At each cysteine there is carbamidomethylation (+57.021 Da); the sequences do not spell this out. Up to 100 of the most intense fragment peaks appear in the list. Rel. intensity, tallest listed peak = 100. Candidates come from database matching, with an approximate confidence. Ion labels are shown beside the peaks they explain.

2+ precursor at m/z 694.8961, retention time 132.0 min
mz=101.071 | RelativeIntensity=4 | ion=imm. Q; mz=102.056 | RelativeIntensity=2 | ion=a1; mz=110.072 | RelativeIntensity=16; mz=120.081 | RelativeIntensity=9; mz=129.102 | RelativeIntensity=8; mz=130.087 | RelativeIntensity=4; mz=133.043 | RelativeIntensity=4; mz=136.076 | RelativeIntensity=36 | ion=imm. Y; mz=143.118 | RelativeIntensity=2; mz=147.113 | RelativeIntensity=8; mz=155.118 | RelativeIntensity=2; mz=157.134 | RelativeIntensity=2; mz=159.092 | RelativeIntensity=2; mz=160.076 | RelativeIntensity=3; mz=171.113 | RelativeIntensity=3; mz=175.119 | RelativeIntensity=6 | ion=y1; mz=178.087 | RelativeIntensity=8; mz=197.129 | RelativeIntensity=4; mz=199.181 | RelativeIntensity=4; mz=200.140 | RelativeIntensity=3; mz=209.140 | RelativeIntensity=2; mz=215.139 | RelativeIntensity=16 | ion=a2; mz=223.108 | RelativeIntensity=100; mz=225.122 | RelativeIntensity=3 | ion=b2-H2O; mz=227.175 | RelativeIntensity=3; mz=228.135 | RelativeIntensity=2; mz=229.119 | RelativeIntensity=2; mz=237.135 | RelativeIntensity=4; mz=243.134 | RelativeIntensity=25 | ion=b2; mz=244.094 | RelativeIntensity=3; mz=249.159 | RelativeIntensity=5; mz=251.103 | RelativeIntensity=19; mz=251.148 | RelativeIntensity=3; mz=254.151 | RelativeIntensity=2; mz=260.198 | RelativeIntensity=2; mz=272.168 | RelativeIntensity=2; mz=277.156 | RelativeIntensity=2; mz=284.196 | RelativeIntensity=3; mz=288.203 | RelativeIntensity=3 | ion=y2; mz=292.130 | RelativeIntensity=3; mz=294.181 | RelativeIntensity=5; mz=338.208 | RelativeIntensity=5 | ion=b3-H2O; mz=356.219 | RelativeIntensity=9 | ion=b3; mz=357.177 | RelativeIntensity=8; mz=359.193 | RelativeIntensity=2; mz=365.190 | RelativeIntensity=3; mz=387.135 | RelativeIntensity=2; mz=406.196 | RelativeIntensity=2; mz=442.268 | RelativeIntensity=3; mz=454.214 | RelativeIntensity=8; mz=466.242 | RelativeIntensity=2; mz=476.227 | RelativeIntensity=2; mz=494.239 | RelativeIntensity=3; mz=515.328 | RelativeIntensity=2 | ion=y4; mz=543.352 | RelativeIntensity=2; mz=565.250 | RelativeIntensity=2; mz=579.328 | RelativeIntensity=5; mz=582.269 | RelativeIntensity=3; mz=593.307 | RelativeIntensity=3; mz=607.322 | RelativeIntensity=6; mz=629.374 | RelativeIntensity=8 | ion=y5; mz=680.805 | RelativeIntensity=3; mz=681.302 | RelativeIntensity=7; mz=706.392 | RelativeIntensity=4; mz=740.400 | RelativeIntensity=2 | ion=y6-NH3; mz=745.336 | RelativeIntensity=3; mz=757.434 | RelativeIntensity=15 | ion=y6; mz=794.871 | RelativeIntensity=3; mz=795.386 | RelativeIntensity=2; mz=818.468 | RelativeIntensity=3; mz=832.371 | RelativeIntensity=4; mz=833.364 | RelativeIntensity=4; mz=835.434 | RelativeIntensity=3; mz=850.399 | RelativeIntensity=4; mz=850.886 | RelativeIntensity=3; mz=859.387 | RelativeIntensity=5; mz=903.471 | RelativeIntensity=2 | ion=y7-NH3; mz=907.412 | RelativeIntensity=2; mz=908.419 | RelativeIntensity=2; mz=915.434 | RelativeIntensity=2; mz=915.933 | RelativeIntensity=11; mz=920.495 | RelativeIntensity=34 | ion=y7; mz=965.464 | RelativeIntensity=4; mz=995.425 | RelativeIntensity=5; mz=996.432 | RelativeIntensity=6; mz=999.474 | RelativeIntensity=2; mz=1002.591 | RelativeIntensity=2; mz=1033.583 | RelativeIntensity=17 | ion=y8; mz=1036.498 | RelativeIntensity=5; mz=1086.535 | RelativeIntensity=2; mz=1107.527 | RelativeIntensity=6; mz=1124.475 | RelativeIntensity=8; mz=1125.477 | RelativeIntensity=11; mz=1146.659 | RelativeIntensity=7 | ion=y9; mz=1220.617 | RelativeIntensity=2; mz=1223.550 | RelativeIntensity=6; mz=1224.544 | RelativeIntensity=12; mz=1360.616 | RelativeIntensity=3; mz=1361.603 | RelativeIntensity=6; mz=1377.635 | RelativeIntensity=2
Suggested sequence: ELLLYQNQVLR (confidence 99%)
Modifications: none | Chemical formula: C63H105N17O18 | Theoretical neutral mass: 1387.7823 Da | Precursor error: -3.4 ppm | Share of listed intensity explained: 30% | Backbone bonds with an ion: 8 of 10 | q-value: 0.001 | Specificity: one end was not made by the enzyme

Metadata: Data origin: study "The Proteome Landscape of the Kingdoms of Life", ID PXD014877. The peptides come from proteins digested with trypsin. Recorded with HCD fragmentation (instrument: Q Exactive).